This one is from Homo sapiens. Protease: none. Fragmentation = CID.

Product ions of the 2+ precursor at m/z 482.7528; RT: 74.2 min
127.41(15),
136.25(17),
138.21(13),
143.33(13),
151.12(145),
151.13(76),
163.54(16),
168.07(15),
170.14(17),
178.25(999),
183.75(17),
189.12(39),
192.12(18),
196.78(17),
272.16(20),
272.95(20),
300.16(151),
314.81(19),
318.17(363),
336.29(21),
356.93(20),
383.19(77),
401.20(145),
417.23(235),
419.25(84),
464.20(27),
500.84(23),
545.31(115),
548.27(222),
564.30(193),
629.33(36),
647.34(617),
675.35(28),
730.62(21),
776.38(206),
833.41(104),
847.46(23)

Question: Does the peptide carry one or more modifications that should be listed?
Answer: Modifications to report: none.

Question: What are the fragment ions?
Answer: y2 at 189.12; b3 at 272.16; y3-H2O at 300.16; y3 at 318.17; b4-H2O at 383.19; b4 at 401.20; y4 at 417.23; b5 at 548.27; y5 at 564.30; b6-H2O at 629.33; b6 at 647.34; b7 at 776.38; b8 at 833.41

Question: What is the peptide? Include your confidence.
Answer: ALSEFVEGL
How sure: 99%

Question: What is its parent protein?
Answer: Unconventional myosin-XVIIIb (MYO18B, Q8IUG5), residues 2249 to 2257.

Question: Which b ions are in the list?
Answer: b3, b4, b5, b6, b7 and b8.

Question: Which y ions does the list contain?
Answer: y2, y3, y4 and y5.